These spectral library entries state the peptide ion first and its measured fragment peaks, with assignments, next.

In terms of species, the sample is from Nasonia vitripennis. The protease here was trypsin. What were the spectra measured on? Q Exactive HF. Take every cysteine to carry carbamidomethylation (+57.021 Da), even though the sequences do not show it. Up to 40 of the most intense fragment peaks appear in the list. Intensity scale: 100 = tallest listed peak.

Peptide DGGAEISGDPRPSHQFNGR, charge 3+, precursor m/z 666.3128
peak 598.306 100 <y10(2+)>
peak 230.077 17 <b3>
peak 784.388 13 <y14(2+)>
peak 727.846 13 <y13(2+)>
peak 301.114 7 <b4>
peak 430.155 7 <b5>
peak 848.910 7 <y15(2+)>
peak 902.465 7
peak 186.087 6 <internal GGA>
peak 175.118 6 <y1>
peak 787.387 5
peak 173.055 5 <b2>
peak 543.256 5
peak 720.346 5
peak 437.249 4
peak 1046.490 4
peak 886.453 4
peak 648.329 4
peak 942.446 4 <y8>
peak 661.327 4
peak 359.029 4
peak 589.793 4 <y10-NH3(2+)>
peak 1132.508 3
peak 656.337 3
peak 147.112 3
peak 658.329 3
peak 258.108 3 <internal GAE>
peak 721.366 3
peak 201.086 3 <internal AE>
peak 875.403 3
peak 647.338 3
peak 649.318 2
peak 884.433 2 <y16(2+)>
peak 859.434 2
peak 315.128 2 <internal GGAE>
peak 1004.447 2
peak 657.329 2
peak 656.808 2
peak 684.324 2 <y12(2+)>
peak 774.385 2
Estimated probability: 0.99

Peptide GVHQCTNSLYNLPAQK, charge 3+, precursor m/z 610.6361
peak 443.260 100 <y4>
peak 129.102 63 <a2>
peak 136.075 61 <Imm-Y>
peak 833.452 61 <y7>
peak 670.389 38 <y6>
peak 155.117 31
peak 884.364 31 <b8>
peak 147.112 28 <y1>
peak 798.893 26
peak 203.121 23
peak 556.344 23 <y5>
peak 297.155 22 <internal PAQ>
peak 866.352 21 <b8-H2O>
peak 772.394 20
peak 771.393 17
peak 355.069 17
peak 989.524 17
peak 997.450 17 <b9>
peak 278.114 17 <internal YN>
peak 802.434 16
peak 130.086 15 <y1-NH3>
peak 660.838 15
peak 979.437 13 <b9-H2O>
peak 442.686 12 <b8(2+)>
peak 725.361 12
peak 175.119 12
peak 258.144 11 <y2-NH3>
peak 476.719 11
peak 433.682 11 <b8-H2O(2+)>
peak 275.170 10 <y2>
peak 526.704 9
peak 601.296 9
peak 729.413 9
peak 660.337 9
peak 816.426 9 <y7-NH3>
peak 798.392 9
peak 157.133 9
peak 864.407 9
peak 434.176 8 <b8-NH3(2+)>
peak 797.327 8 <b7>
Estimated probability: 0.99

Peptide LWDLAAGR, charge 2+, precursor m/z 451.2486
peak 602.324 100 <y6>
peak 86.097 88 <Imm-L/I>
peak 141.102 71
peak 487.298 38 <y5>
peak 272.175 36 <a2>
peak 374.214 22 <y4>
peak 159.091 17 <Imm-W>
peak 300.171 16 <b2>
peak 187.086 15
peak 788.412 12
peak 687.391 12
peak 415.196 11 <b3>
peak 132.081 11
peak 303.178 9 <y3>
peak 501.314 9
peak 175.119 8 <y1>
peak 386.193 8 <y7-NH3(2+)>
peak 187.144 8
peak 302.112 6 <internal WD>
peak 130.065 5
peak 285.087 4
peak 215.139 4
peak 142.123 4
peak 286.150 4 <y3-NH3>
peak 170.060 4
peak 229.118 3 <internal DL>
peak 232.140 3 <y2>
peak 120.081 3
peak 215.116 2 <y2-NH3>
peak 136.075 2
peak 158.092 2 <y1-NH3>
peak 113.107 2
peak 335.687 1
peak 227.154 1
peak 260.138 1
peak 215.205 1
peak 201.123 1 <internal DL-CO>
peak 121.615 1
peak 70.066 1
peak 112.087 1 <Imm-R-NH3>
Estimated probability: 0.99

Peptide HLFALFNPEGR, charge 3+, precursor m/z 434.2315
peak 120.081 100 <Imm-F>
peak 458.235 60 <y4>
peak 582.339 33 <b5>
peak 469.255 31 <b4>
peak 229.621 23 <y4(2+)>
peak 251.150 21 <b2>
peak 232.140 20 <y2>
peak 269.616 17
peak 110.071 16 <Imm-H>
peak 572.278 13 <y5>
peak 554.345 11 <a5>
peak 583.247 10
peak 361.182 10 <y3>
peak 398.216 10 <b3>
peak 223.155 9 <a2>
peak 175.119 9 <y1>
peak 416.214 9
peak 729.406 8 <b6>
peak 343.172 8 <y3-H2O>
peak 129.102 7
peak 380.207 6 <b3-H2O>
peak 262.118 6 <internal FN>
peak 527.253 5
peak 183.149 5
peak 159.112 5
peak 147.112 5
peak 440.223 5 <y4-H2O>
peak 701.413 4 <a6>
peak 660.394 4
peak 555.254 4 <y5-NH3>
peak 227.103 3 <internal PE>
peak 441.204 3 <y4-NH3>
peak 422.213 3
peak 136.076 3
peak 730.422 3
peak 719.349 3 <y6>
peak 332.197 3 <internal LFA>
peak 204.134 3
peak 220.615 3 <y4-H2O(2+)>
peak 702.429 3
Estimated probability: 0.99

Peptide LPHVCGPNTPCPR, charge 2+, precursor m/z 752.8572
peak 644.326 100
peak 129.102 32
peak 643.824 30
peak 647.794 26 <y11(2+)>
peak 1058.450 23 <y9>
peak 110.072 13 <Imm-H>
peak 653.340 11
peak 237.134 11
peak 696.322 11 <y12(2+)>
peak 858.395 11 <b8-NH3>
peak 175.119 9 <y1>
peak 1000.510 9
peak 1190.603 9
peak 209.140 9
peak 1157.521 9 <y10>
peak 898.423 9 <y8>
peak 595.794 8
peak 1287.653 8
peak 138.055 7
peak 147.113 6
peak 643.323 6
peak 126.055 6
peak 216.135 5
peak 136.075 5
peak 794.364 5
peak 429.702 5 <b8-NH3(2+)>
peak 873.480 5
peak 1189.591 5
peak 1111.515 5
peak 1294.593 5 <y11>
peak 348.203 5 <b3>
peak 632.304 5
peak 235.120 5
peak 200.140 5
peak 689.318 4
peak 790.371 4
peak 494.214 4
peak 204.087 4
peak 841.405 4 <y7>
peak 292.129 4
Estimated probability: 0.90